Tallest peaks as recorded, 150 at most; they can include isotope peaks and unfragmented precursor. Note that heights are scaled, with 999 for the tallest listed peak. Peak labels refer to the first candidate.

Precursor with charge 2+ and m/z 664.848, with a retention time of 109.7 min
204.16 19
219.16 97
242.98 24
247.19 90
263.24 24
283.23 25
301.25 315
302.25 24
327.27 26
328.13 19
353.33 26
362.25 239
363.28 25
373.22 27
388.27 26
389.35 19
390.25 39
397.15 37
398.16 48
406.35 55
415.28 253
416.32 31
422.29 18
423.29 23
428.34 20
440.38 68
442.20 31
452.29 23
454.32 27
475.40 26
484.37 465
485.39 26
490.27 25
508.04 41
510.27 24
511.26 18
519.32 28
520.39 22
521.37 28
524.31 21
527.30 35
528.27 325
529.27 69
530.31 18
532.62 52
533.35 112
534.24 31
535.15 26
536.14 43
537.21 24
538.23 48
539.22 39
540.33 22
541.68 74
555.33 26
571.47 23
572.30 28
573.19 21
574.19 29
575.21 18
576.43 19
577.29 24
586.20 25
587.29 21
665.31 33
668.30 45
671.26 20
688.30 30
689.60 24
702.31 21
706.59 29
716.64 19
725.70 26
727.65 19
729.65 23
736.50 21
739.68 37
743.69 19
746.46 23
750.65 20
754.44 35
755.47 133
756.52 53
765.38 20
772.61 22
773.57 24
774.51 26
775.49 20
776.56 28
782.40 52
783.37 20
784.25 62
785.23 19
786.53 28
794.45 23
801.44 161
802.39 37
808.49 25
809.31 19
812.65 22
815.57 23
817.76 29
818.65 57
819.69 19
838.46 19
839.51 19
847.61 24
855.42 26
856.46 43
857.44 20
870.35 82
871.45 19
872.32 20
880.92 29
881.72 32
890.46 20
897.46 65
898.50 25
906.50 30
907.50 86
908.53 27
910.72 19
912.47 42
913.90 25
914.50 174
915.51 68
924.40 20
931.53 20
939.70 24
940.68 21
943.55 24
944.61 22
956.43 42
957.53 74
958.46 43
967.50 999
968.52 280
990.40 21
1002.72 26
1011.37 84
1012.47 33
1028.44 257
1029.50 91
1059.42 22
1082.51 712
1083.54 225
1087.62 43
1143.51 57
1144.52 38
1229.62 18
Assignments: 204.16 [y2], 301.25 [y3], 415.28 [y4], 528.27 [y5], 755.47 [y7], 870.35 [y8], 967.50 [y9], 484.37 [y9++], 1082.51 [y10], 247.19 [b2], 362.25 [b3], 574.19 [b5], 688.30 [b6], 801.44 [b7], 914.50 [b8], 1028.44 [b9], 283.23 [y3-H2O], 897.46 [b8-NH3], 1011.37 [b9-NH3], 219.16 [a2], 363.28 [b3 iso1], 416.32 [y4 iso1], 529.27 [y5 iso1], 756.52 [y7 iso1], 802.39 [b7 iso1], 871.45 [y8 iso1], 898.50 [b8-NH3 iso1], 915.51 [b8 iso1], 968.52 [y9 iso1], 1012.47 [b9-NH3 iso1], 1029.50 [b9 iso1], 1083.54 [y10 iso1]
Putative peptide: VFDPDNIINPGK
Estimated confidence: 99%
Lower-ranked matches: none close
Modified residues: none | Formula: C60H93N15O19 | Source protein: FAD-binding oxidoreductase (B9G79_04805, A0A1Z3N646) | Position in protein: 448-459 | Precursor neutral mass: 1327.681 Da | Order taken from the database: V1-F2, G11-K12

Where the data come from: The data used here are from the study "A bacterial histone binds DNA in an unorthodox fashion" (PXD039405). Digestion protease: trypsin. Fragmentation was done with CID. Fragment masses are of low resolution, good to about 0.5 m/z.